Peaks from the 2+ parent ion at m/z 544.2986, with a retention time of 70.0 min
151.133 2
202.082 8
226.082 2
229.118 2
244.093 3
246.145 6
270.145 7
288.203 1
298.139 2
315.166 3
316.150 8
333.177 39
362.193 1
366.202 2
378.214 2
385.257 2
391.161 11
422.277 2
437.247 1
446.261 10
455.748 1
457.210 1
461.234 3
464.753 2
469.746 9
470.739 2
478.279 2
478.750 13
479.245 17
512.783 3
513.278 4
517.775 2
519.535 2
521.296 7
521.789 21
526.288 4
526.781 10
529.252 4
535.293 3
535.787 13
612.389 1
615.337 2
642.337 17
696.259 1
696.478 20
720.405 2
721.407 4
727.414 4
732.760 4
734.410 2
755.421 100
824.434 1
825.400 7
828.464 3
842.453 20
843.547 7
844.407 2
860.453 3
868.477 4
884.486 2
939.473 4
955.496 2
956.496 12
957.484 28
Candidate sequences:
1) ARWDLISNL (0.99)
Mods: none; Theoretical neutral mass: 1086.5822 Da; Explained intensity: 57%; Backbone bonds with an ion: 6 of 8; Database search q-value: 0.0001; Source protein: Membrane-bound glycerophospholipid O-acyltransferase 2 (MBOAT2, Q6ZWT7); Species: Homo sapiens; Neutral mass: 1086.583 Da; Residues whose order the peaks leave open: A1-R2, W3-D4
Assigned peaks: 202.082 is SN internal | 229.118 is y2-17 | 246.145 is y2 | 315.166 is y3-18 | 316.150 is y3-17 | 333.177 is y3 | 378.214 is b6^2+ | 446.261 is y4 | 469.746 is b8-18^2+ | 478.750 is b8^2+ | 529.252 is b4 | 535.293 is p-18^2+ | 535.787 is p-17^2+ | 642.337 is b5 | 755.421 is b6 | 824.434 is b7-18 | 842.453 is b7 | 860.453 is y7 | 939.473 is b8-17 | 956.496 is b8

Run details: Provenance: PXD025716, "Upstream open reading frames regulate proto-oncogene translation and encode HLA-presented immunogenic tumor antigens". The sample comes from Homo sapiens. Conditions of this sample: material: CD34-enriched hematopoietic progenitor cells from mobilized blood; clinical group: benign (no hematological malignancy); extract: HLA class I peptides (W6/32 immunoaffinity); method: nano-LC-MS/MS, Orbitrap Fusion Lumos, CID, positive. Note that the peptides were measured with no protease digestion. The method of fragmentation was CID.